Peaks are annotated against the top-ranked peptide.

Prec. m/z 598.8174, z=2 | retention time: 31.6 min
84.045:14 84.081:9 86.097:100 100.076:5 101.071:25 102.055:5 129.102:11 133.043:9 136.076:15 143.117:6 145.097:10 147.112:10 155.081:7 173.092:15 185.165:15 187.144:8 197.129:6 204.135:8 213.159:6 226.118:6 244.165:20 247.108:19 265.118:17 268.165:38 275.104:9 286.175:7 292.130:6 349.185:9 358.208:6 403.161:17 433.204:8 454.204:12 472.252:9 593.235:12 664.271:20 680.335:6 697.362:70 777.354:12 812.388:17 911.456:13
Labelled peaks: 147.11 is y1 +K; 244.17 is y2 +P; 358.21 is y3 +N; 472.25 is y4 +N; 697.36 is y6 +PQ; 349.19 is y6++; 812.39 is y7 +D; 911.46 is y8 +V; 173.09 is b2 +AT; 286.18 is b3 +I; 129.10 is y1-H2O; 680.34 is y6-NH3; 155.08 is b2-H2O; 268.17 is b3-H2O; 145.10 is a2; 185.17 is internal-IV-CO; 213.16 is internal-IV; 226.12 is internal-PQ; 454.20 is internal-PQNN; 84.05 is Q-NH3 immonium; 84.08 is K-NH3 immonium; 86.10 is L/I immonium; 101.07 is Q immonium
Possible sequences: {"ATIVDPQNNPK": 0.99}
PTMs: none
Calculated monoisotopic mass: 1195.6197 Da
Backbone bonds with an ion: 8 of 10
Order taken from the database: A1-T2, P6-Q7

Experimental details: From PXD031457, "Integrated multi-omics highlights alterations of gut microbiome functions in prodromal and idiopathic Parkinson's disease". Experimental condition: organism: human gut metagenome; material: feces. Peptides were generated by digestion with trypsin. The mass spectrometer was Q Exactive HF.